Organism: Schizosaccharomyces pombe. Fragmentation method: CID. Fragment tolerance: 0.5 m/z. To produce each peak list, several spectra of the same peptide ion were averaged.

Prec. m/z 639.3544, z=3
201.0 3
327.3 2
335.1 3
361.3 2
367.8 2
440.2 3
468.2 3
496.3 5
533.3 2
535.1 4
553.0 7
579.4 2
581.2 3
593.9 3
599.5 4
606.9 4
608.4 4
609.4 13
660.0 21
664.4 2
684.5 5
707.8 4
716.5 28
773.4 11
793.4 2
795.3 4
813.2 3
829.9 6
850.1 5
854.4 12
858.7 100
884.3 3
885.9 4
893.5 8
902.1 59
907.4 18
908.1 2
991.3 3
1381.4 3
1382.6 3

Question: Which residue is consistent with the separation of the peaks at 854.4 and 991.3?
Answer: With a residue mass of 137.1, histidine (H) matches the gap of 136.9.

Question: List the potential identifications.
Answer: ISGNLLTLLHGISFDSTK (confidence 99%)

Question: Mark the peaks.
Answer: [(201.0, "b2"), (335.1, "y3"), (468.2, "b5-NH3"), (496.3, "y9(2+)"), (553.0, "y10(2+)"), (579.4, "y5-H2O"), (609.4, "y11(2+)"), (660.0, "y12(2+)"), (684.5, "y6"), (716.5, "y13(2+)"), (773.4, "y14(2+)"), (829.9, "y15(2+)"), (854.4, "y8"), (858.7, "y16(2+)"), (902.1, "y17(2+)"), (907.4, "b9-H2O"), (991.3, "y9")]

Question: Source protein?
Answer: Midasin (mdn1, O94248), residues 2551 to 2568.